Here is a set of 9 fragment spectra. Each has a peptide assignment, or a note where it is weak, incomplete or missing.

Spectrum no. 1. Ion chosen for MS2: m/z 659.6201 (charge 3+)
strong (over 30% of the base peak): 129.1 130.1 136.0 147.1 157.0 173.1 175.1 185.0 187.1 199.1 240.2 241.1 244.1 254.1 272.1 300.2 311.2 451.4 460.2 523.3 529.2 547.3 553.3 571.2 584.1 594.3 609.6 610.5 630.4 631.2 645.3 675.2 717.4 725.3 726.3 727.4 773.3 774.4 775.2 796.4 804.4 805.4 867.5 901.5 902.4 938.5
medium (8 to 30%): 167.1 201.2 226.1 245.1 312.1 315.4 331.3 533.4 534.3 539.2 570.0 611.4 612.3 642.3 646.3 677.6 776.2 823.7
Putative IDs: {"KDS[Phospho]FSQESSPSSPSDLAK": "75%", "KDSFS[Phospho]QESSPSSPSDLAK": "10%", "KDSFSQESS[Phospho]PSSPSDLAK": "10%"}
From protein: Protein piccolo (Pclo, Q9QYX7)
Position in protein: 1330-1347
Explained peaks, taking the likeliest candidate: {"129.1": "y1-18", "147.1": "y1", "201.2": "y2-17", "226.1": "b2-18", "244.1": "b2", "331.3": "y3", "451.4": "y9^2+", "460.2": "b4-98", "533.4": "y5", "539.2": "b9^2+", "547.3": "b5-98", "630.4": "y6", "631.2": "y6 M+1", "645.3": "b5", "717.4": "y7", "773.3": "b6", "804.4": "y8", "805.4": "y8 M+1", "823.7": "b15^2+", "867.5": "y16^2+", "901.5": "y9"}

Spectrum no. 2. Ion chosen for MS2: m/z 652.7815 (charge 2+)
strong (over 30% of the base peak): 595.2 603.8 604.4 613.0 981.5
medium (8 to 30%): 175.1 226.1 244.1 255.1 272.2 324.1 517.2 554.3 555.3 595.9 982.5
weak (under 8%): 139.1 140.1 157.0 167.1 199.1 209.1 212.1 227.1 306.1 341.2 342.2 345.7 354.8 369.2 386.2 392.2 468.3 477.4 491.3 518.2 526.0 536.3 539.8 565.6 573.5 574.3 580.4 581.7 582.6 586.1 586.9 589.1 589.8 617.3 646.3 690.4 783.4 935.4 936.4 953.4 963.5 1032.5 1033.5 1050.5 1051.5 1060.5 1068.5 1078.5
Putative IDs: {"RS[Phospho]PTHEMNPR": "95%"}
Mods: phosphorylation on S2
From protein: Opalin (Opalin, Q7M750)
Position in protein: 89-98
Explained peaks: {"175.1": "y1", "226.1": "b2-98", "255.1": "y2-17", "272.2": "y2", "306.1": "b2-18", "324.1": "b2", "345.7": "b6-98^2+", "369.2": "y3-17", "386.2": "y3", "392.2": "y6^2+", "491.3": "y8^2+", "517.2": "y4", "518.2": "y4 M+1", "603.8": "p-98^2+", "646.3": "y5", "690.4": "b6-98", "783.4": "y6", "935.4": "b8-98", "936.4": "b8-98 M+1", "963.5": "y8-18", "981.5": "y8", "982.5": "y8 M+1", "1032.5": "b9-98", "1033.5": "b8", "1050.5": "y9-98", "1051.5": "y9-98 M+1"}

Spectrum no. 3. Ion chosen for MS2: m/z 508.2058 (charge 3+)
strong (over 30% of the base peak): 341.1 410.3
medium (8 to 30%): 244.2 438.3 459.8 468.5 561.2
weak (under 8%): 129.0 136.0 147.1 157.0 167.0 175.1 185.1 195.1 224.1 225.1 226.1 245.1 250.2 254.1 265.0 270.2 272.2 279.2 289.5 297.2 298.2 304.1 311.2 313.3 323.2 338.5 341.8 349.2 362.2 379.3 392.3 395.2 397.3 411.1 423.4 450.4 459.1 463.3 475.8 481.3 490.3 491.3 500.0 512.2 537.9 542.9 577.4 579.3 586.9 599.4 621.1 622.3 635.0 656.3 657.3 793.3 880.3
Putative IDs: no peptide assigned

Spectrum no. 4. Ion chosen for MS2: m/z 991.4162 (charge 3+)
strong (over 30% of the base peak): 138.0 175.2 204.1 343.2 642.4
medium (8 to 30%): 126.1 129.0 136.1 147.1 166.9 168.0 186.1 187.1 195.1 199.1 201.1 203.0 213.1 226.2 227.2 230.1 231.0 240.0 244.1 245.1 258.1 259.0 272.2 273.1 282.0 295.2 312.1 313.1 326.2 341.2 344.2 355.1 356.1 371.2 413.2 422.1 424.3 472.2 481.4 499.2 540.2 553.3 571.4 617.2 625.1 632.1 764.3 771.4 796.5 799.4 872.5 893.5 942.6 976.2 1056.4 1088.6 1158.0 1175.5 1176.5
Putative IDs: none found

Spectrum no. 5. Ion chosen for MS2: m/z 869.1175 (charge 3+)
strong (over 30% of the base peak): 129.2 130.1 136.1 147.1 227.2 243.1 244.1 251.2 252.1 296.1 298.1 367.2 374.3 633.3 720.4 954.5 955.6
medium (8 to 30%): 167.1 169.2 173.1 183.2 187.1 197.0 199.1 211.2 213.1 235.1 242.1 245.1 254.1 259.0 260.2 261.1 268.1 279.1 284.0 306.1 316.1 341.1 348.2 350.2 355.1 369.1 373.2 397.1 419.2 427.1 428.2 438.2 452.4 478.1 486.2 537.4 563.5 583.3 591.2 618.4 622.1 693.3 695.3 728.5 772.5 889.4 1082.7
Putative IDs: no reliable match

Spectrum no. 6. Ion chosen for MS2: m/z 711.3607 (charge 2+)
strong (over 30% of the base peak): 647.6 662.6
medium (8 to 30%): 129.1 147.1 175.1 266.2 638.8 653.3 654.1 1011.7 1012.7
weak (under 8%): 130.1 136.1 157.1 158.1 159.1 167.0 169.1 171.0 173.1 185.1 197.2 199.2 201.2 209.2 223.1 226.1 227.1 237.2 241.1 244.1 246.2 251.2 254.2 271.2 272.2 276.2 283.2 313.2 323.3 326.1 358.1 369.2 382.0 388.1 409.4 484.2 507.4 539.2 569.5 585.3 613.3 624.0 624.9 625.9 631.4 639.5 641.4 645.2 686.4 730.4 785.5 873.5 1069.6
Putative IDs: {"S[Phospho]SRPEVTPISLR": "50%", "SS[Phospho]RPEVTPISLR": "45%"}
From protein: GAS2-like protein 1 (Gas2l1, Q8JZP9)
Position in protein: 315-326
Explained peaks, taking the likeliest candidate: {"175.1": "y1", "271.2": "y2-17", "313.2": "b3-98", "358.1": "y3-17", "539.2": "b5-98", "585.3": "y5", "662.6": "p-98^2+", "686.4": "y6", "785.5": "y7", "1011.7": "y9", "1012.7": "y9 M+1"}

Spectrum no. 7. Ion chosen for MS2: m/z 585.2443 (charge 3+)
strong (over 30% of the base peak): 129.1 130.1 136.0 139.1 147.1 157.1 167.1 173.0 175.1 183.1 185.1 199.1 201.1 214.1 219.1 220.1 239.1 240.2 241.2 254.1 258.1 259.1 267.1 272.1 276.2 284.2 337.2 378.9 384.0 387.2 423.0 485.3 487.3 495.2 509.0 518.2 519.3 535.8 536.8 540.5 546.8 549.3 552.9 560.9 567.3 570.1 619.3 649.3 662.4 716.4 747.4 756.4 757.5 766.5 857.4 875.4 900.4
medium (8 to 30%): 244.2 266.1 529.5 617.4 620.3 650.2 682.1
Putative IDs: {"SPSES[Phospho]AEETHTLEEK": "50%", "S[Phospho]PSESAEETHTLEEK": "20%", "SPS[Phospho]ESAEETHTLEEK": "15%", "SPSESAEET[Phospho]HTLEEK": "10%"}
From protein: Ran-binding protein 3 (Ranbp3, Q9CT10)
Position in protein: 146-160
Explained peaks, taking the likeliest candidate: {"129.1": "y1-18", "147.1": "y1", "157.1": "a2", "185.1": "b2", "244.2": "a3", "272.1": "b3", "276.2": "y2", "518.2": "y4", "552.9": "p-98^3+", "619.3": "y5", "620.3": "y5 M+1", "756.4": "y6", "757.5": "y6 M+1", "857.4": "y7"}

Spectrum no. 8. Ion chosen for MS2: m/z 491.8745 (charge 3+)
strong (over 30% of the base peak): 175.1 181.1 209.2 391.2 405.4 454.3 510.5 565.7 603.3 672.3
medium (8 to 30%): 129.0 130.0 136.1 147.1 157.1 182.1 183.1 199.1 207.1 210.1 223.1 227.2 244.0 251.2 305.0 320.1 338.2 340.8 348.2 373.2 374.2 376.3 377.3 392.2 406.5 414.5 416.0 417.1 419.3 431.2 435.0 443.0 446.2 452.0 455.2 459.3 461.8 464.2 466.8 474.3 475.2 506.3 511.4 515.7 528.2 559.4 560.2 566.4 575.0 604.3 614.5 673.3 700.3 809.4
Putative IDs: none found

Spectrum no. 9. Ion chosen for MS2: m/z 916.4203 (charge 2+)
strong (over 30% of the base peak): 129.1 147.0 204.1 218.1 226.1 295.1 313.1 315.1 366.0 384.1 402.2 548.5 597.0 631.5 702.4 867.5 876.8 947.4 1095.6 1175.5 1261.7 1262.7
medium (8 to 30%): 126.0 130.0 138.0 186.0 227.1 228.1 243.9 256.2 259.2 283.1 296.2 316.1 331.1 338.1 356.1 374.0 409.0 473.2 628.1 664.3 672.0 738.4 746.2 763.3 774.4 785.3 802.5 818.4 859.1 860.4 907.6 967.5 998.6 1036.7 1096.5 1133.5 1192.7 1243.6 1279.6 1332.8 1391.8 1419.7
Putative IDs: {"ENSAAPS[Phospho]PGRPQSASPAK": "70%", "ENSAAPSPGRPQSAS[Phospho]PAK": "30%"}
From protein: Paralemmin-1 (Palm, Q9Z0P4)
Position in protein: 110-127
Explained peaks, taking the likeliest candidate: {"129.1": "y1-18", "147.0": "y1", "218.1": "y2", "226.1": "b2-18", "243.9": "b2", "313.1": "b3-18", "315.1": "y3", "331.1": "b3", "374.0": "a4", "384.1": "b4-18", "402.2": "y4 or b4", "473.2": "b5 or y5", "548.5": "y11^2+", "631.5": "b13-98^2+ or y13-98^2+", "702.4": "y15-98^2+", "746.2": "y16-98^2+", "785.3": "y8", "867.5": "p-98^2+", "907.6": "p-18^2+", "998.6": "y10", "1095.6": "y11", "1096.5": "y11 M+1", "1261.7": "y13-98 or b13-98", "1419.7": "b15-98"}

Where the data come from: Sample from Mus musculus. These spectra were measured on Orbitrap Fusion Lumos. Fragments were measured at unit resolution, so match them within 0.5 m/z.